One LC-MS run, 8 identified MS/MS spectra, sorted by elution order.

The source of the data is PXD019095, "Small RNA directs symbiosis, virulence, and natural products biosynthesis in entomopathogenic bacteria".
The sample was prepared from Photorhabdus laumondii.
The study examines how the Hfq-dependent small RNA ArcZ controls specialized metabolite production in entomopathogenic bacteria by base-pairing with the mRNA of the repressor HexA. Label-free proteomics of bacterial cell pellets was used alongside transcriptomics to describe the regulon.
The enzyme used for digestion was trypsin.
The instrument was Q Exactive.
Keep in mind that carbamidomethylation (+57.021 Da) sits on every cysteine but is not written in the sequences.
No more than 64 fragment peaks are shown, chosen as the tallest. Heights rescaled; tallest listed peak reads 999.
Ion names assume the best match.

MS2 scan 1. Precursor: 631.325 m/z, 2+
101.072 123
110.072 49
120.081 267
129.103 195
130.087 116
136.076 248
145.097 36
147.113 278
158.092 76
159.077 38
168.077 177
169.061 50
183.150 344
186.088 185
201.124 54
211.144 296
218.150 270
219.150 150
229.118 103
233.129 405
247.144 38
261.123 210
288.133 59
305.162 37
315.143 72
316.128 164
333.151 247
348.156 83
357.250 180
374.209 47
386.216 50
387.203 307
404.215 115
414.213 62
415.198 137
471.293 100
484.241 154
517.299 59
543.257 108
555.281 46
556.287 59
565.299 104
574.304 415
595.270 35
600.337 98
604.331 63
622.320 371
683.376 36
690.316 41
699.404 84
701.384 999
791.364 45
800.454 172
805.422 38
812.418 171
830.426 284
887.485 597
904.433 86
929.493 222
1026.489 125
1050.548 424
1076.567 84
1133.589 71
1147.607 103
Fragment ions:
- 147.113: y1 +K
- 218.150: y2 +A
- 404.215: y4 +AD
- 517.299: y5 +L
- 604.331: y6 +S
- 701.384: y7 +P
- 830.426: y8 +E
- 1076.567: y10 +FV
- 1133.589: y11 +G
- 186.088: b2 +QG
- 129.103: y1-H2O
- 130.087: y1-NH3
- 201.124: y2-NH3
- 683.376: y7-H2O
- 812.418: y8-H2O
- 168.077: b2-H2O
- 169.061: b2-NH3
- 315.143: b3-H2O
- 316.128: b3-NH3
- 414.213: b4-H2O
- 415.198: b4-NH3
- 543.257: b5-H2O
- 1026.489: b10-H2O
- 101.072: a1
- 158.092: a2
- 305.162: a3
- 622.320: p-H2O^2
- 219.150: int(FV-CO)
- 229.118: int(VE)
- 247.144: int(FV)
- 484.241: int(PSLAD)
- 555.281: int(PSLADA)
- 120.081: imm. F
Putative peptide: QGFVEPSLADAK
Confidence in the match: near certain, 99%
Modified residues: none | Calculated mass: 1260.6350 Da | Bonds covered: 9 of 11 | Precursor neutral mass: 1260.635 Da
Probably co-isolated: LPYSTVENPIK (2+), giving b2 211.144, y3 357.250, b3 374.209, y4 471.293, y5 600.337, y6 699.404, y7 800.454, y8 887.485, b8 904.433, y9 1050.548, y10 1147.607

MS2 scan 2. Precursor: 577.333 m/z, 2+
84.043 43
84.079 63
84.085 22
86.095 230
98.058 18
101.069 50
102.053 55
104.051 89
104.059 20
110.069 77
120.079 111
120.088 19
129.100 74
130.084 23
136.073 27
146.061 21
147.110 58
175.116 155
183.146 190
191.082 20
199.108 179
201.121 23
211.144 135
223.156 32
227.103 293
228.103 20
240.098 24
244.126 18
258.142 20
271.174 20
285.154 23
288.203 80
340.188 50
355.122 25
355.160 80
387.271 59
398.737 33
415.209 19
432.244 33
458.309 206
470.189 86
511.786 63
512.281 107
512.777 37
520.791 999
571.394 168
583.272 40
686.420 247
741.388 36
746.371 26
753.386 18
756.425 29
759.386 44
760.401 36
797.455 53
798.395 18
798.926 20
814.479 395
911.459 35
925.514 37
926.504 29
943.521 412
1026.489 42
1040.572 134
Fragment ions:
- 175.116: y1 +R
- 288.203: y2 +I
- 387.271: y3 +V
- 458.309: y4 +A
- 571.394: y5 +I
- 686.420: y6 +D
- 814.479: y7 +Q
- 943.521: y8 +E
- 1040.572: y9 +P
- 520.791: y9^2
- 211.144: b2 +LP
- 340.188: b3 +E
- 583.272: b5 +QD
- 271.174: y2-NH3
- 797.455: y7-NH3
- 398.737: y7-H2O^2
- 925.514: y8-H2O
- 511.786: y9-H2O^2
- 512.281: y9-NH3^2
- 183.146: a2
- 199.108: int(PE-CO)
- 227.103: int(PE)
- 355.160: int(PEQ)
- 470.189: int(PEQD)
- 84.043: imm. E-H2O
- 86.095: imm. L/I
- 101.069: imm. Q
- 102.053: imm. E
- 228.103: int(PE) 13C
- 512.777: y9-NH3^2 13C
- 926.504: y8-H2O 13C
Putative peptide: LPEQDIAVIR
Confidence in the match: near certain, 99%
Modified residues: none | Calculated mass: 1152.6503 Da | Bonds covered: 9 of 9 | Precursor neutral mass: 1152.651 Da

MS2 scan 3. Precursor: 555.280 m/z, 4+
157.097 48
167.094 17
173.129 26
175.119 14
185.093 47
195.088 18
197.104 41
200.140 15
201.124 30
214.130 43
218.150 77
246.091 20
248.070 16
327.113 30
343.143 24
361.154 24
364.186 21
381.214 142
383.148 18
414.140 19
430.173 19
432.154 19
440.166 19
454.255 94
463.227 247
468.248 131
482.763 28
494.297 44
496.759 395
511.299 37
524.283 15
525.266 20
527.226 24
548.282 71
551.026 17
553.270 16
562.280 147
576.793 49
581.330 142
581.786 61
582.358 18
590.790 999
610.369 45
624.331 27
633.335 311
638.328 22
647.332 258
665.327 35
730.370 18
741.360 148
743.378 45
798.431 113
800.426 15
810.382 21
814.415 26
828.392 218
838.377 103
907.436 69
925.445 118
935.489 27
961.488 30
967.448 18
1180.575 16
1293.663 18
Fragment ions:
- 218.150: y2 +AK
- 381.214: y3 +Y
- 494.297: y4 +I
- 581.330: y5 +S
- 741.360: y6 +C
- 828.392: y7 +S
- 925.445: y8 +P
- 463.227: y8^2
- 548.282: y10^2 +GI
- 214.130: b2 +GR
- 511.299: b5 +PIS
- 610.369: b6 +V
- 798.431: b8 +MG
- 935.489: b9 +H
- 468.248: b9^2
- 496.759: b10^2 +G
- 562.280: b11^2 +M
- 1180.575: b12 +G
- 590.790: b12^2
- 1293.663: b13 +I
- 647.332: b13^2
- 200.140: y2-H2O
- 201.124: y2-NH3
- 364.186: y3-NH3
- 810.382: y7-H2O
- 907.436: y8-H2O
- 197.104: b2-NH3
- 553.270: b11-H2O^2
- 581.786: b12-H2O^2
- 638.328: b13-H2O^2
- 730.370: b15-H2O^2
- 551.026: p-NH3^4
- 157.097: int(PS-CO)
- 167.094: int(GH-CO)
- 185.093: int(PS)
- 195.088: int(GH)
- 246.091: int(GMG)
- 248.070: int(SC)
- 343.143: int(CSI-H2O)
- 361.154: int(CSI)
- 383.148: int(MGHG)
- 432.154: int(PSCS)
Putative peptide: GRPISVMGHGMGIPSCSIYAK
Confidence in the match: near certain, 99%
Modified residues: only the fixed ones | Calculated mass: 2217.0857 Da | Bonds covered: 15 of 20 | Precursor neutral mass: 2217.091 Da

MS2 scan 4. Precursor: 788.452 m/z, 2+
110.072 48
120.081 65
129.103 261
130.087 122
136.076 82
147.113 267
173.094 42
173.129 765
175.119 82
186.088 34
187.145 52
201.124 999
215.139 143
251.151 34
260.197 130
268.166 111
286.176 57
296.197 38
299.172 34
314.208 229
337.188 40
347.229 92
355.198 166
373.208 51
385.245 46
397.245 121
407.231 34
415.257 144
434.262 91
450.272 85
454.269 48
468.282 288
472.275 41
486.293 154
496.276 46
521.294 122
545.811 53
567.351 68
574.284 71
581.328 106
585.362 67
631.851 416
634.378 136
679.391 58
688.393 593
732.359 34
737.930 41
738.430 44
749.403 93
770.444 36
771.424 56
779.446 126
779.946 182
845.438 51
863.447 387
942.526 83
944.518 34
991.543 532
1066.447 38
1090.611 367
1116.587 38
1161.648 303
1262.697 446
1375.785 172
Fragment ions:
- 147.113: y1 +K
- 260.197: y2 +L
- 347.229: y3 +S
- 434.262: y4 +S
- 521.294: y5 +S
- 634.378: y6 +L
- 749.403: y7 +D
- 863.447: y8 +N
- 991.543: y9 +K
- 496.276: y9^2
- 1090.611: y10 +V
- 545.811: y10^2
- 1161.648: y11 +A
- 581.328: y11^2
- 1262.697: y12 +T
- 631.851: y12^2
- 1375.785: y13 +I
- 688.393: y13^2
- 737.930: y14^2 +V
- 201.124: b2 +TV
- 314.208: b3 +I
- 415.257: b4 +T
- 486.293: b5 +A
- 585.362: b6 +V
- 942.526: b9 +KND
- 129.103: y1-H2O
- 130.087: y1-NH3
- 845.438: y8-H2O
- 679.391: y13-H2O^2
- 296.197: b3-H2O
- 397.245: b4-H2O
- 468.282: b5-H2O
- 567.351: b6-H2O
- 173.129: a2
- 779.446: p-H2O^2
- 779.946: p-NH3^2
- 173.094: int(TA)
- 187.145: int(IT-CO)
- 215.139: int(IT)
- 268.166: int(ITA-H2O)
- 286.176: int(ITA)
- 385.245: int(VITA)
- 738.430: y14^2 13C
Putative peptide: TVITAVKNDLSSSLK
Confidence in the match: near certain, 99%
Modified residues: none | Calculated mass: 1574.8879 Da | Bonds covered: 14 of 14 | Precursor neutral mass: 1574.889 Da

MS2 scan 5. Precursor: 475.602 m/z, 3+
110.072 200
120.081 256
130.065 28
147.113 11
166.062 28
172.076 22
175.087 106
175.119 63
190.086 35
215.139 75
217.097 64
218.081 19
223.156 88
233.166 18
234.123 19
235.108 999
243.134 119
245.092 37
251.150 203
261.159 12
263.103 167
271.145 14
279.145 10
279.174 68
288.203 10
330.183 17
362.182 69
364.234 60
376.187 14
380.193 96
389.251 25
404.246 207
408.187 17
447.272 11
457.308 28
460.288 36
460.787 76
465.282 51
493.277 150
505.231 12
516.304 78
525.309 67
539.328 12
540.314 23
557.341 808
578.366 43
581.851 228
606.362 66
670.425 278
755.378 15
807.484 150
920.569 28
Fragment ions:
- 175.119: y1 +R
- 288.203: y2 +L
- 389.251: y3 +T
- 460.288: y4 +A
- 557.341: y5 +P
- 279.174: y5^2
- 670.425: y6 +L
- 807.484: y7 +H
- 404.246: y7^2
- 920.569: y8 +I
- 460.787: y8^2
- 525.309: y9^2 +E
- 581.851: y10^2 +L
- 263.103: b2 +DF
- 376.187: b3 +L
- 505.231: b4 +E
- 755.378: b6 +IH
- 539.328: y5-H2O
- 540.314: y5-NH3
- 516.304: y9-H2O^2
- 245.092: b2-H2O
- 235.108: a2
- 215.139: int(TL)
- 223.156: int(IH-CO)
- 233.166: int(FL-CO)
- 243.134: int(LE)
- 251.150: int(IH)
- 261.159: int(FL)
- 362.182: int(EIH-H2O)
- 364.234: int(IHL)
- 380.193: int(EIH)
- 493.277: int(LEIH)
- 110.072: imm. H
- 120.081: imm. F
Putative peptide: DFLEIHLPATLR
Confidence in the match: near certain, 99%
Modified residues: none | Calculated mass: 1423.7823 Da | Bonds covered: 10 of 11 | Precursor neutral mass: 1423.784 Da

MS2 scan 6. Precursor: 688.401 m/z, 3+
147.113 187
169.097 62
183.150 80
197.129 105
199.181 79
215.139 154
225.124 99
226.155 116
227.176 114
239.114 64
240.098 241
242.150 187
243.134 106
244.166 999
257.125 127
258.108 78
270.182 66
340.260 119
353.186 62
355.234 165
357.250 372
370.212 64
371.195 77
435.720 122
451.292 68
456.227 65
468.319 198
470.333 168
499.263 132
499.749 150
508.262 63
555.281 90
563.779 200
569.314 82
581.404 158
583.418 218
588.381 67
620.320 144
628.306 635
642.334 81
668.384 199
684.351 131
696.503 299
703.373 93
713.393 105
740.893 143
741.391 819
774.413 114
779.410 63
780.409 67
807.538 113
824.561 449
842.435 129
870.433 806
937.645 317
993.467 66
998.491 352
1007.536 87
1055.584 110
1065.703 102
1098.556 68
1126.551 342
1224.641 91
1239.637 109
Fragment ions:
- 147.113: y1 +K
- 244.166: y2 +P
- 357.250: y3 +L
- 470.333: y4 +L
- 583.418: y5 +L
- 696.503: y6 +L
- 824.561: y7 +Q
- 937.645: y8 +L
- 1065.703: y9 +Q
- 499.263: b4
- 628.306: b5 +E
- 741.391: b6 +L
- 371.195: b6^2
- 870.433: b7 +E
- 435.720: b7^2
- 998.491: b8 +Q
- 499.749: b8^2
- 1126.551: b9 +Q
- 563.779: b9^2
- 1239.637: b10 +L
- 620.320: b10^2
- 684.351: b11^2 +Q
- 740.893: b12^2 +L
- 226.155: y2-H2O
- 807.538: y7-NH3
- 713.393: a6
- 842.435: a7
- 1098.556: a9
- 199.181: int(LL-CO)
- 215.139: int(EL-CO)
- 225.124: int(EL-H2O)
- 227.176: int(LL)
- 240.098: int(EQ-H2O)
- 242.150: int(QL)
- 243.134: int(EL)
- 257.125: int(QQ)
- 258.108: int(EQ)
- 340.260: int(LLL)
- 355.234: int(LQL)
- 370.212: int(QQL)
- 468.319: int(LQLL)
Putative peptide: VRNEELEQQLQLLLLPK
Confidence in the match: near certain, 99%
Modified residues: none | Calculated mass: 2062.1786 Da | Bonds covered: 13 of 16 | Precursor neutral mass: 2062.181 Da

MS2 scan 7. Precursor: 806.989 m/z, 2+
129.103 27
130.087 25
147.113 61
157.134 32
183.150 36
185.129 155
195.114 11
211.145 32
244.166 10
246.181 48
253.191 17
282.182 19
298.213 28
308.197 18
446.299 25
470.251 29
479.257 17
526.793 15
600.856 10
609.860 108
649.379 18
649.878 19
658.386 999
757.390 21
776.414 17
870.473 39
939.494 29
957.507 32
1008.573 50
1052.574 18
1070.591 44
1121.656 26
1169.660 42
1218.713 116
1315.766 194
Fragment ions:
- 147.113: y1 +K
- 246.181: y2 +V
- 446.299: y4 +SL
- 1008.573: y9
- 1121.656: y10 +L
- 1218.713: y11 +P
- 609.860: y11^2
- 1315.766: y12 +P
- 658.386: y12^2
- 185.129: b2 +IA
- 298.213: b3 +I
- 129.103: y1-H2O
- 130.087: y1-NH3
- 600.856: y11-H2O^2
- 649.379: y12-H2O^2
- 649.878: y12-NH3^2
- 157.134: a2
- 183.150: int(IP-CO)
- 195.114: int(PP)
- 211.145: int(IP)
- 282.182: int(AIP)
- 308.197: int(IPP)
Putative peptide: IAIPPLSNTFISLVK
Confidence in the match: near certain, 99%
Modified residues: none | Calculated mass: 1611.9600 Da | Bonds covered: 8 of 14 | Precursor neutral mass: 1611.963 Da

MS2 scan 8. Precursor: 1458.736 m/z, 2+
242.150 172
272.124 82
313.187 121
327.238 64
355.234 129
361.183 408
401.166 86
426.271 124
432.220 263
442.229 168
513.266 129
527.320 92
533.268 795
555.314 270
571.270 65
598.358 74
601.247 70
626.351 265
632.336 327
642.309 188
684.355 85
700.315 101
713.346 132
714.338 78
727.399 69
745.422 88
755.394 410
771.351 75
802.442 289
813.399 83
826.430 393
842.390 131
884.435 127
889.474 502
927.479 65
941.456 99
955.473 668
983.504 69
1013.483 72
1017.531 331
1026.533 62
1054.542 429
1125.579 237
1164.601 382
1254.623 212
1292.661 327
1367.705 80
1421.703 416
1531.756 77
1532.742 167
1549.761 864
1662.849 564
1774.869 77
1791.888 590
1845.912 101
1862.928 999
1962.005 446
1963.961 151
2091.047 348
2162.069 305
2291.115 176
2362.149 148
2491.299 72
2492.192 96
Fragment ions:
- 361.183: y3 +GER
- 432.220: y4 +A
- 533.268: y5 +T
- 632.336: y6 +V
- 745.422: y7 +L
- 802.442: y8 +G
- 889.474: y9 +S
- 1017.531: y10 +Q
- 1164.601: y11 +F
- 1292.661: y12 +Q
- 1421.703: y13 +E
- 1549.761: y14 +Q
- 1662.849: y15 +I
- 1791.888: y16 +E
- 1862.928: y17 +A
- 1962.005: y18 +V
- 2091.047: y19 +E
- 2162.069: y20 +A
- 2291.115: y21 +E
- 2362.149: y22 +A
- 242.150: b3 +AGI
- 355.234: b4 +I
- 426.271: b5 +A
- 555.314: b6 +E
- 626.351: b7 +A
- 755.394: b8 +E
- 826.430: b9 +A
- 955.473: b10 +E
- 1054.542: b11 +V
- 1125.579: b12 +A
- 1254.623: b13 +E
- 1367.705: b14 +I
- 1531.756: y14-H2O
- 1532.742: y14-NH3
- 1774.869: y16-NH3
- 1845.912: y17-NH3
- 327.238: a4
- 527.320: a6
- 598.358: a7
- 727.399: a8
- 927.479: a10
- 272.124: int(AEA)
- 401.166: int(AEAE)
- 442.229: int(AEIQ)
Putative peptide: AGIIAEAEAEVAEIQEQFQSGLVTAGER
Confidence in the match: near certain, 99%
Modified residues: none | Calculated mass: 2915.4512 Da | Bonds covered: 23 of 27 | Precursor neutral mass: 2915.457 Da